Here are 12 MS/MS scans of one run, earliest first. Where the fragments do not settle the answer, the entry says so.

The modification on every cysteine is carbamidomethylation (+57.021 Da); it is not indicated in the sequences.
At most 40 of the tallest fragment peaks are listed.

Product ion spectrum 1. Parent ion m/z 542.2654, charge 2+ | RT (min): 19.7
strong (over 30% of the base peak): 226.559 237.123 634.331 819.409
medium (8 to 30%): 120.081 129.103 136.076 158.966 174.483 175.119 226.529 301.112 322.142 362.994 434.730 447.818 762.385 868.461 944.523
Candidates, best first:
#1 TYGQGPYAAR (90%)
Molecular formula: C48H70N14O15
Monoisotopic mass: 1082.5145 Da
Precursor mass error: +1.6 ppm
Bond coverage: 4 of 9
Precursor neutral mass: 1082.516 Da
Peak identities: 237.123 is a2, 819.409 is y8, 634.331 is y6, 175.119 is y1, 136.076 is immonium Y, 762.385 is y7, 322.142 is b3

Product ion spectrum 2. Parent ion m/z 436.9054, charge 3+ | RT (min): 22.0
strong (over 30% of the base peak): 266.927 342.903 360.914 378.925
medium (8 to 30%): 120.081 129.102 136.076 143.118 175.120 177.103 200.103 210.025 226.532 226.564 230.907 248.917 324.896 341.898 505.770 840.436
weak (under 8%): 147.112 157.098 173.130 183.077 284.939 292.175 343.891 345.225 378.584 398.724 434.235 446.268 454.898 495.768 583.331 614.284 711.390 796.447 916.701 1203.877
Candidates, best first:
#1 AQVGIEQHTIGR (90%)
Molecular formula: C55H93N19O18
Monoisotopic mass: 1307.6946 Da
Precursor mass error: -0.2 ppm
Bond coverage: 8 of 11
Precursor neutral mass: 1307.694 Da
Peak identities: 200.103 is b2, 175.120 is y1, 840.436 is y7, 505.770 is y9^2+, 711.390 is y6, 583.331 is y5, 446.268 is y4, 183.077 is b2-NH3, 345.225 is y3

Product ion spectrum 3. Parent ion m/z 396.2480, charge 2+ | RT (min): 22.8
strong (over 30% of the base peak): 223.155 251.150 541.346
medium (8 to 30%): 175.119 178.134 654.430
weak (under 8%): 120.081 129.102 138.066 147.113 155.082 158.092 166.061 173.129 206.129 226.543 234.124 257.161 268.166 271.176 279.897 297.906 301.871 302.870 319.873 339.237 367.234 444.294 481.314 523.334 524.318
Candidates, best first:
#1 HLPGLVR (98%)
Molecular formula: C36H62N12O8
Monoisotopic mass: 790.4814 Da
Precursor mass error: +0.1 ppm
Bond coverage: 4 of 6
Precursor neutral mass: 790.481 Da
Peak identities: 541.346 is y5, 223.155 is a2, 251.150 is b2, 175.119 is y1, 654.430 is y6, 268.166 is int. LPG, 524.318 is y5-NH3, 155.082 is int. PG, 367.234 is int. PGLV, 271.176 is y5^2+, 257.161 is y2-NH3, 444.294 is y4, 158.092 is y1-NH3

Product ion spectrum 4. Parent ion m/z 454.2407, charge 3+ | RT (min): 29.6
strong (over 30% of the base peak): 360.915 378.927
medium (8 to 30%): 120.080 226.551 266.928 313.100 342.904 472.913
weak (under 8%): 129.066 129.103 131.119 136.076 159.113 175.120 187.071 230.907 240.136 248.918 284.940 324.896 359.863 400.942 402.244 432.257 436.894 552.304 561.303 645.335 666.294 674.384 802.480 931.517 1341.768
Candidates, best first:
#1 AGETAEKLESLGR (90%)
Molecular formula: C56H97N17O22
Monoisotopic mass: 1359.6994 Da
Precursor mass error: +0.6 ppm
Bond coverage: 9 of 12
Precursor neutral mass: 1359.700 Da
Peak identities: 674.384 is y6, 561.303 is y5, 129.066 is b2, 802.480 is y7, 432.257 is y4, 175.120 is y1, 931.517 is y8, 552.304 is y10^2+, 645.335 is y12^2+

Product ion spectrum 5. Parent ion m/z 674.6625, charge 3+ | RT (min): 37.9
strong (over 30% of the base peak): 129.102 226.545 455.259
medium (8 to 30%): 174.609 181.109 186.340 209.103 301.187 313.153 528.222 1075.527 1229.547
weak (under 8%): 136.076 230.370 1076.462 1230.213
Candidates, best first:
#1 HAFGDQYKSTDFVAPGPGK (90%)
Molecular formula: C92H132N24O28
Monoisotopic mass: 2020.9643 Da
Precursor mass error: +0.7 ppm
Bond coverage: 5 of 18
Precursor neutral mass: 2020.966 Da
Peak identities: 455.259 is y5, 129.102 is y1-H2O, 209.103 is b2, 181.109 is a2, 1075.527 is y11, 528.222 is b5, 301.187 is y3, 136.076 is immonium Y

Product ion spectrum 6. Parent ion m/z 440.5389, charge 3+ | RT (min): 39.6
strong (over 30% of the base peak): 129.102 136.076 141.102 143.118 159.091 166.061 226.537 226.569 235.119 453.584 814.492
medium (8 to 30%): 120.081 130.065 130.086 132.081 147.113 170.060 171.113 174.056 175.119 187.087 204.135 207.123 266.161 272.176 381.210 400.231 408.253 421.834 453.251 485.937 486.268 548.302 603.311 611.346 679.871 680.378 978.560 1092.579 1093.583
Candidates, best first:
#1 EHDIDFYPAGR (60%)
Precursor neutral mass: 1318.595 Da
Peak identities: 136.076 is immonium Y, 400.231 is y4, 175.119 is y1, 120.081 is immonium F

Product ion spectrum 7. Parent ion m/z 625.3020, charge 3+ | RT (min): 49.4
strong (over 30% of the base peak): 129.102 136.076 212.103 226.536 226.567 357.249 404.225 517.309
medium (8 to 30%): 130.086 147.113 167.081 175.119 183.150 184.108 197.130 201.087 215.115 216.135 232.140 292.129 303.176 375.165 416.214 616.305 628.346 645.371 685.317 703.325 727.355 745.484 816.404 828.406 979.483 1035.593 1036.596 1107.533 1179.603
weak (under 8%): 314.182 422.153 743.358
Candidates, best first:
#1 GKEDSVTLDTTGFQYGR (90%)
Molecular formula: C80H124N22O30
Monoisotopic mass: 1872.8854 Da
Precursor mass error: -0.6 ppm
Bond coverage: 5 of 16
Precursor neutral mass: 1872.884 Da
Peak identities: 136.076 is immonium Y, 175.119 is y1, 232.140 is y2, 616.305 is b6, 727.355 is y6, 828.406 is y7, 215.115 is y2-NH3

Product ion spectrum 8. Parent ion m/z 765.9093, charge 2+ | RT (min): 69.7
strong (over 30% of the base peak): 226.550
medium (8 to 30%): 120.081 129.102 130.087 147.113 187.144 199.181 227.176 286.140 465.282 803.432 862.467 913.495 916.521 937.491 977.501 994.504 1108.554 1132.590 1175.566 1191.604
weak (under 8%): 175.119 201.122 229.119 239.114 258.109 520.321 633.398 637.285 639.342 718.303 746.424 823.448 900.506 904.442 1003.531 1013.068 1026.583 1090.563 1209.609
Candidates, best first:
#1 LDGLDTLGSTAGAIAR (90%)
Molecular formula: C64H111N19O24
Monoisotopic mass: 1529.8049 Da
Precursor mass error: -0.6 ppm
Bond coverage: 7 of 15
Precursor neutral mass: 1529.804 Da
Peak identities: 803.432 is y9, 916.521 is y10, 1132.590 is y12, 286.140 is b3, 175.119 is y1, 229.119 is b2, 201.122 is a2, 746.424 is y8

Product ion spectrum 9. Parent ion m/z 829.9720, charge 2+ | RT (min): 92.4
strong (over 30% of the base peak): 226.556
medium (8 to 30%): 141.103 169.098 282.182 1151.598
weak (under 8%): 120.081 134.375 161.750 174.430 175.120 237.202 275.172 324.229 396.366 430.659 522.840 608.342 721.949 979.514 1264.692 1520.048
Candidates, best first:
#1 APLLLSDELVYGIAGK (90%)
Molecular formula: C77H127N17O23
Monoisotopic mass: 1657.9291 Da
Precursor mass error: +0.2 ppm
Bond coverage: 6 of 15
Precursor neutral mass: 1657.929 Da
Peak identities: 169.098 is b2, 282.182 is b3, 1151.598 is y11, 141.103 is a2, 608.342 is y6, 1264.692 is y12, 324.229 is int. PLL, 275.172 is y3

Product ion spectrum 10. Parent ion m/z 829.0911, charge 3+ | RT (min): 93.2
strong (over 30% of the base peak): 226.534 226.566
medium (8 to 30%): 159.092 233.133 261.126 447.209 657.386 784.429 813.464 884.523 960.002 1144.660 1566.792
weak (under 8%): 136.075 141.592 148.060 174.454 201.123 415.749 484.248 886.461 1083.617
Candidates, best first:
#1 M[Oxidation]IWTEELPASLDQAAGVVVFHR (90%)
Molecular formula: C112H173N29O33S
Monoisotopic mass: 2484.2471 Da
Precursor mass error: +1.7 ppm
Bond coverage: 6 of 21
Precursor neutral mass: 2484.251 Da
Peak identities: 233.133 is a2, 813.464 is y7, 159.092 is immonium W, 261.126 is b2, 447.209 is b3, 884.523 is y8, 657.386 is y5, 1083.617 is y10

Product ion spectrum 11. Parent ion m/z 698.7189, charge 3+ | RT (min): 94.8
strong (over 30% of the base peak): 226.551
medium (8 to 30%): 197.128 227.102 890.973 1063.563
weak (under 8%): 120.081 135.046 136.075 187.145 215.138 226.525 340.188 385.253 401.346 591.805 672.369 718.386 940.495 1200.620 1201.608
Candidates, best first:
#1 ITVPEILQHPFFTADLPR (90%)
Molecular formula: C99H152N24O26
Monoisotopic mass: 2093.1310 Da
Precursor mass error: +1.9 ppm
Bond coverage: 6 of 17
Precursor neutral mass: 2093.135 Da
Peak identities: 1063.563 is y9, 197.128 is b2-H2O, 890.973 is y15^2+, 227.102 is int. PE, 215.138 is b2, 340.188 is int. PEI, 385.253 is y3, 1200.620 is y10, 120.081 is immonium F, 187.145 is a2, 718.386 is int. PEILQH, 940.495 is y16^2+, 591.805 is y10-H2O^2+, 672.369 is y6

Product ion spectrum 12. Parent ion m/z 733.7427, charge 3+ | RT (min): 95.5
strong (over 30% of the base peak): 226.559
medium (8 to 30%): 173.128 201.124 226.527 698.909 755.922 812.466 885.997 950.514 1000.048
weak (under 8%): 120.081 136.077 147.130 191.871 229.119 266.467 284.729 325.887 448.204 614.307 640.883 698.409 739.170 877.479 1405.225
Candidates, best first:
#1 TVVEFLDDLEQKLRPIGAR (90%)
Molecular formula: C98H163N27O30
Monoisotopic mass: 2198.2059 Da
Precursor mass error: +0.2 ppm
Bond coverage: 7 of 18
Precursor neutral mass: 2198.206 Da
Peak identities: 173.128 is a2, 885.997 is y15^2+, 201.124 is b2, 1000.048 is y17^2+, 950.514 is y16^2+, 812.466 is y14^2+, 755.922 is y13^2+, 698.909 is y12^2+ M+1, 640.883 is y11^2+, 229.119 is int. VE, 120.081 is immonium F, 877.479 is y15-NH3^2+, 698.409 is y12^2+

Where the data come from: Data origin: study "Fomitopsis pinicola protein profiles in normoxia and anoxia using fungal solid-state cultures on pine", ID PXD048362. Sampled organism(s): Fomitopsis pinicola. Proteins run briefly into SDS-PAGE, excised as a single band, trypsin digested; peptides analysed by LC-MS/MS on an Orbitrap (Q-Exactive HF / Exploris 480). Digestion enzyme: trypsin. Instrument: Orbitrap Exploris 480.